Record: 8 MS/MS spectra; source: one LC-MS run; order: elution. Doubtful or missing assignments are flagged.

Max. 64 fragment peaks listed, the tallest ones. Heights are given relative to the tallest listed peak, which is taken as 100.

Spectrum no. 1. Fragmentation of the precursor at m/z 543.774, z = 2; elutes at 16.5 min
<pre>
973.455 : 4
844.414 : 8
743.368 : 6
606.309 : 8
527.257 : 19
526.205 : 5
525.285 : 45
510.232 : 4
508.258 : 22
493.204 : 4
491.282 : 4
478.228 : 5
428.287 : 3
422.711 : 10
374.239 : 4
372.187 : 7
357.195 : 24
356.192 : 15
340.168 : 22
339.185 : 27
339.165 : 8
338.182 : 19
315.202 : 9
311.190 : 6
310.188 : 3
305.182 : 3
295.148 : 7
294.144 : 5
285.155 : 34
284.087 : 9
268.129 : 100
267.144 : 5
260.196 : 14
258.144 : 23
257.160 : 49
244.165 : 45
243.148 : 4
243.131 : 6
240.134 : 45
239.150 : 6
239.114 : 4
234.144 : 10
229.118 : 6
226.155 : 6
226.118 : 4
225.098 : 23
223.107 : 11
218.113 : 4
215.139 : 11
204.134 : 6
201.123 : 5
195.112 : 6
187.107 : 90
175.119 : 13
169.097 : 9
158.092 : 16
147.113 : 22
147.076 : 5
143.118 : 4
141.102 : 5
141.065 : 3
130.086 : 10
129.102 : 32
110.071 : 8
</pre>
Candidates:
* LETHDSVASK (strong, 90%)
Bonds covered: 8 of 9 | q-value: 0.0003 | Peptide ends: one end was not made by the enzyme
Peak labels:
110.071: imm H
129.102: y1-H2O
130.086: y1-NH3
147.113: y1
215.139: a2
234.144: y2
243.131: b2
295.148: y6-NH3^2
305.182: y3
372.187: y7^2
422.711: y8^2
478.228: y9-H2O^2
491.282: y5
606.309: y6
743.368: y7
844.414: y8
973.455: y9

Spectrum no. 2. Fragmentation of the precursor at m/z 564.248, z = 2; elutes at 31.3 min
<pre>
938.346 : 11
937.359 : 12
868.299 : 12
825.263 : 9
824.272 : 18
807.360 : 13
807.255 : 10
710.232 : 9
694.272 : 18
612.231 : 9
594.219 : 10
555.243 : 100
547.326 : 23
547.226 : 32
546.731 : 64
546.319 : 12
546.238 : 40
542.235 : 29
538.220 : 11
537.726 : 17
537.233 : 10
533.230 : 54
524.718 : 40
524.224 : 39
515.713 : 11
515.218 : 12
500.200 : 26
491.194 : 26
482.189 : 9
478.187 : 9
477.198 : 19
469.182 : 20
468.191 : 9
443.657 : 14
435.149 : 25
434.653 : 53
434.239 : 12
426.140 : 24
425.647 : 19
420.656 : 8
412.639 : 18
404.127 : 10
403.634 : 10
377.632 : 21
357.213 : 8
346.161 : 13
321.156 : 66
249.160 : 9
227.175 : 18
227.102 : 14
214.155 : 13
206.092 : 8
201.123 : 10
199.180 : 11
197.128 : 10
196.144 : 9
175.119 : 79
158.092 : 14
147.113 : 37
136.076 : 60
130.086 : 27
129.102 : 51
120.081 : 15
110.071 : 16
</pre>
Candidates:
* QLETEDNIK and a calcium ion in place of two protons (+37.947 Da), position not fixed by the fragments (very weak, 30%)
Peak labels:
129.102: y1-H2O
130.086: y1-NH3
147.113: y1
214.155: a2
357.213: y3-NH3
555.243: precursor-H2O^2
868.299: b7

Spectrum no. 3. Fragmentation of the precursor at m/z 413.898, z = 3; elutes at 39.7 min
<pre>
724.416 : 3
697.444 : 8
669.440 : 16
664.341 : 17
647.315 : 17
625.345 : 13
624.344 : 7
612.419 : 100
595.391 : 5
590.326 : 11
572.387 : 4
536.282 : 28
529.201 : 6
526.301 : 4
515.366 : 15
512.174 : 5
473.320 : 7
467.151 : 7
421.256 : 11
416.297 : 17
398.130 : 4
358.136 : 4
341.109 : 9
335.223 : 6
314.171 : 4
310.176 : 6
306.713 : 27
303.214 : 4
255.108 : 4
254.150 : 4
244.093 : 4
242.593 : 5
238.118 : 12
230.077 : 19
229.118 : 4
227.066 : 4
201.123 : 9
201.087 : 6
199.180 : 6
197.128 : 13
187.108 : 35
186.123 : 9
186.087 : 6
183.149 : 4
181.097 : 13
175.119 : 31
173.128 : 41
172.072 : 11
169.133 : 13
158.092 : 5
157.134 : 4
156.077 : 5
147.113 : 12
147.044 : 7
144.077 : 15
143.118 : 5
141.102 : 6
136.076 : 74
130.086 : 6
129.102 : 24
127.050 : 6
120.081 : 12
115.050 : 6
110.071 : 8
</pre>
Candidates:
* [Carbamidomethyl]-GGQDNVPVLKR (weak, 60%)
Peak labels:
115.050: b1
144.077: a2
158.092: y1-NH3
172.072: b2
175.119: y1
303.214: y2
306.713: y5^2
358.136: internal QDN
398.130: b4-NH3
416.297: y3
512.174: b5-NH3
515.366: y4
526.301: y9-NH3^2
529.201: b5
595.391: y5-NH3
612.419: y5

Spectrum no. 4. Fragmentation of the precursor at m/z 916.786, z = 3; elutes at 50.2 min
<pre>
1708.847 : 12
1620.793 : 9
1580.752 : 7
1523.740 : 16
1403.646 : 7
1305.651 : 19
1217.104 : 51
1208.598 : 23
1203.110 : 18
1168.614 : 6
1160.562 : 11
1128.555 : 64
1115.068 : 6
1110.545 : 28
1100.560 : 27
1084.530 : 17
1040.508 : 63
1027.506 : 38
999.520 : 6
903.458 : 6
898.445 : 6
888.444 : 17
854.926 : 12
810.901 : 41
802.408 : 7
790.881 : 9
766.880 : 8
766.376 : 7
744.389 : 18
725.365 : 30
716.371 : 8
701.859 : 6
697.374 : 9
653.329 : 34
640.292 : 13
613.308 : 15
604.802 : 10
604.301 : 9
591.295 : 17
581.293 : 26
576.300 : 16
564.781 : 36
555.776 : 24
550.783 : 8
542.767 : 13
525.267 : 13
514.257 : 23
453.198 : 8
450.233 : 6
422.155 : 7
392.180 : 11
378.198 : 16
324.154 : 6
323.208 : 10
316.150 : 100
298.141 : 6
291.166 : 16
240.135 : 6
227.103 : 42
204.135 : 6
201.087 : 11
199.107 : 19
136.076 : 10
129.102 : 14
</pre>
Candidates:
* GAGPHRPAPGETPPEEKPPKEC[Carbamidomethyl]LPEA (strong, 90%)
Bonds covered: 10 of 25 | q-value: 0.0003 | Peptide ends: one end was not made by the enzyme
Peak labels:
199.107: internal TP
201.087: y2-H2O
227.103: internal PE
298.141: y3-H2O
316.150: y3
323.208: internal KPP
324.154: internal PPE
453.198: internal PPEE
514.257: b11^2
555.776: b12-H2O^2
564.781: b12^2
576.300: b6
581.293: internal PPEEK
604.301: b13-H2O^2
604.802: b13-H2O^2 iso1
613.308: b13^2
725.365: internal PPKEC[Carbamidomethyl]L
744.389: b8
790.881: b16^2
810.901: y14^2
854.926: b17^2
903.458: b18^2
1027.506: b11
1040.508: y9
1100.560: a12
1110.545: b12-H2O
1128.555: b12
1160.562: b22^2
1168.614: y10
1217.104: b23^2
1523.740: y13
1580.752: b16
1620.793: y14
1708.847: b17

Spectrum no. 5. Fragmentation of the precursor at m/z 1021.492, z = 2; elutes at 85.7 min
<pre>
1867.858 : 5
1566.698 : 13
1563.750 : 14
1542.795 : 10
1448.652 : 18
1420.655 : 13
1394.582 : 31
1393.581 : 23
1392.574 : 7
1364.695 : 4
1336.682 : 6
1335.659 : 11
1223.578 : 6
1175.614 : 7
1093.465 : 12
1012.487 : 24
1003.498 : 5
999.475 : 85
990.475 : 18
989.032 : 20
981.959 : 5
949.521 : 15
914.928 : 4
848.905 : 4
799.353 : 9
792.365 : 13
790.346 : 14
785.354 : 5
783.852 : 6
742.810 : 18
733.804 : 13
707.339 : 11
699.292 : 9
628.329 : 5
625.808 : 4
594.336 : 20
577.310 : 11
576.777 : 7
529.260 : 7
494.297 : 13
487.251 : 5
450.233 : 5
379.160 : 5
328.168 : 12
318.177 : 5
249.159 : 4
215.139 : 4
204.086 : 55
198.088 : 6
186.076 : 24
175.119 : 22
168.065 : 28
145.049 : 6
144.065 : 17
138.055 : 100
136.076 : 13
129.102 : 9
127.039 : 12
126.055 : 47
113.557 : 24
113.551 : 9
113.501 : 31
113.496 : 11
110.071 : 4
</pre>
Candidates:
* LTMLPEC[Carbamidomethyl]PEGAGGLPPPQR plus a sodium ion in place of a proton (+21.982 Da), site not determined (weak, 40%)
Peak labels:
175.119: y1
215.139: b2
328.168: b3-H2O
577.310: y5-NH3
594.336: y5
707.339: b6
783.852: y15-NH3^2
792.365: y15^2
848.905: y16^2
949.521: y10
1012.487: precursor-H2O^2
1093.465: b9
1175.614: y12
1420.655: a14
1448.652: b14
1566.698: y15-NH3
1867.858: b18

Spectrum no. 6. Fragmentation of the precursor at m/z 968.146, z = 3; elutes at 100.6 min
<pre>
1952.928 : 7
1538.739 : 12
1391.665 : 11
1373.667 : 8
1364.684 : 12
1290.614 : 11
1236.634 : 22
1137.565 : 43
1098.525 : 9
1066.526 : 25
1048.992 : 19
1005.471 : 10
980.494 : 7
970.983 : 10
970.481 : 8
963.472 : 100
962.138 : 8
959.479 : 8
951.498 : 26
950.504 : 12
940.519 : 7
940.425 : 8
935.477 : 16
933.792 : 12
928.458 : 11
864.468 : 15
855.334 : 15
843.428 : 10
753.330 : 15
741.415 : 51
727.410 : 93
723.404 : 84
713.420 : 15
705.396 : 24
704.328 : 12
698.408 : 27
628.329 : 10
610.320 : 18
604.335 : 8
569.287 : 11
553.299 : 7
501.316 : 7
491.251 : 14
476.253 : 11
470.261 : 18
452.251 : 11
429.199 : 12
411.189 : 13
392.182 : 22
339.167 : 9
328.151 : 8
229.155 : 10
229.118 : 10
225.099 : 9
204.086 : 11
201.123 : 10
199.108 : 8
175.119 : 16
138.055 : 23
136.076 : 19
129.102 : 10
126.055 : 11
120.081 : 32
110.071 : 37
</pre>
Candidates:
* C[Carbamidomethyl]LPDRQ[Ammonia-loss]PIPTETFQVADSHPEVVQR (moderate, 70%)
Peak labels:
110.071: imm H
120.081: imm F
175.119: y1
199.108: internal PT
201.123: internal EV-CO
225.099: internal SH
229.118: internal EV
328.151: internal PTE
429.199: internal PTET
476.253: y8^2
501.316: y4
553.299: internal PEVVQ
569.287: y10^2
704.328: internal PTETFQ
727.410: y6
753.330: b6
864.468: y7
935.477: a8
951.498: y8
962.138: precursor-H2O^3
963.472: b8
970.481: y17^2
970.983: y17^2 iso1
1066.526: y9
1137.565: y10
1236.634: y11
1290.614: b11
1364.684: y12
1373.667: b12-H2O
1391.665: b12
1538.739: b13

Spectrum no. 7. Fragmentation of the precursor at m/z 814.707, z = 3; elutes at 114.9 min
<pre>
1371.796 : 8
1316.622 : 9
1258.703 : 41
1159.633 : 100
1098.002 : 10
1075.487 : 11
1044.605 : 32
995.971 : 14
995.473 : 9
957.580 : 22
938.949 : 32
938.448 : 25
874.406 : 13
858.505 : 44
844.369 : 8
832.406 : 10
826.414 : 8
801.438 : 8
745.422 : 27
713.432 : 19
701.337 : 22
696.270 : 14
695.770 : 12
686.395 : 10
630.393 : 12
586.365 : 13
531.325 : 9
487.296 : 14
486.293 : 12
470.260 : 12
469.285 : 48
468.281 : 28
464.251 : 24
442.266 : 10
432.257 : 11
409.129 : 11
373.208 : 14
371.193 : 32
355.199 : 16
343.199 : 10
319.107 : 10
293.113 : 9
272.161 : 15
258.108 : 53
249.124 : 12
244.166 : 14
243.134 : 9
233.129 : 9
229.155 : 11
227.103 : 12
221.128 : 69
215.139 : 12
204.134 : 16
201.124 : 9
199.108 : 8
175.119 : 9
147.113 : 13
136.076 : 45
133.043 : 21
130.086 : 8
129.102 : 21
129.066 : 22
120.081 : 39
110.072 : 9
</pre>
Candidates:
* TFC[Carbamidomethyl]GTPDYIAPEIIAYQPYGK with a potassium ion in place of a proton (+37.956 Da) (unlocalised) (weak, 40%)
Peak labels:
120.081: imm F
129.102: y1-H2O
130.086: y1-NH3
133.043: imm C(cam)
136.076: imm Y
147.113: y1
204.134: y2
221.128: a2
249.124: b2
319.107: internal C[Carbamidomethyl]GT
464.251: y4
826.414: y7
832.406: y14^2
938.448: y16^2
938.949: y16^2 iso1
1316.622: y11

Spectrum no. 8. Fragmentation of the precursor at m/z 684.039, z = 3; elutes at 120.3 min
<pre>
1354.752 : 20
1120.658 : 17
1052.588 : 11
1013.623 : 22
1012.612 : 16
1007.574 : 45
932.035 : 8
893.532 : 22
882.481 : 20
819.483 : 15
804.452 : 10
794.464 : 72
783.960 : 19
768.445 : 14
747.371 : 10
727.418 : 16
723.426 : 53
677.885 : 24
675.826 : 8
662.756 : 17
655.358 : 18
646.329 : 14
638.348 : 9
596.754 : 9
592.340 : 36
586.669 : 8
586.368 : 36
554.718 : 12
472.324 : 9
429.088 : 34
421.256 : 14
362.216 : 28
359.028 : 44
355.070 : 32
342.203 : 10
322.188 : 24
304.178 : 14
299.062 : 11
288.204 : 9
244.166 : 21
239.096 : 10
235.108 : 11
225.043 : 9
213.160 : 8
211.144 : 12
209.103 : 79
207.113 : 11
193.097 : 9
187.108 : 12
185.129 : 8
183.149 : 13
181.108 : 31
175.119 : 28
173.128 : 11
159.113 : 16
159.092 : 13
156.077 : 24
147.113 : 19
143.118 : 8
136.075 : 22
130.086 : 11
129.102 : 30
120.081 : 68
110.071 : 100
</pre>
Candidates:
* GW[Dioxidation]HALVSFLNVAHNAILR (strong, 85%)
Bonds covered: 14 of 17
Peak labels:
110.071: imm H
120.081: imm F
159.092: imm W
159.113: internal VS-CO
175.119: y1
181.108: internal HA-CO
185.129: internal AL
187.108: internal VS
207.113: internal SF-CO
209.103: internal HA
213.160: internal LV
235.108: internal SF
288.204: y2
322.188: internal HAL
362.216: y6^2
421.256: internal HALV
472.324: y4
586.368: y5
592.340: y16^3
677.885: y12^2
723.426: y6
727.418: y13^2
783.960: y14^2
794.464: y7
819.483: y15^2
893.532: y8
1007.574: y9
1120.658: y10
1354.752: y12

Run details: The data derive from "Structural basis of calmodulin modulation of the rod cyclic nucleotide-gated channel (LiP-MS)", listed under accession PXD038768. organism=Bos taurus. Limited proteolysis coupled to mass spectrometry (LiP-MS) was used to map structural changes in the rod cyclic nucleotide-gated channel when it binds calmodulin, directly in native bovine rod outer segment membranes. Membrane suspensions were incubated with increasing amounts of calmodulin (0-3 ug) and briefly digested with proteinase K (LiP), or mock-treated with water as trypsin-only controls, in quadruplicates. Rod outer segments in LiP buffer, calmodulin titration, 5 min proteinase K or water, boiled, deoxycholate, TCEP/iodoacetamide, trypsin/Lys-C, C18 cleanup; Easy-nLC 1200 C18 120 min gradient, Orbitrap Exploris 480, 41-window DIA; pooled DDA for library. Conditions of this sample: material: rod outer segment membranes. Digested with trypsin. Instrument = Orbitrap Exploris 480; fragmentation = HCD.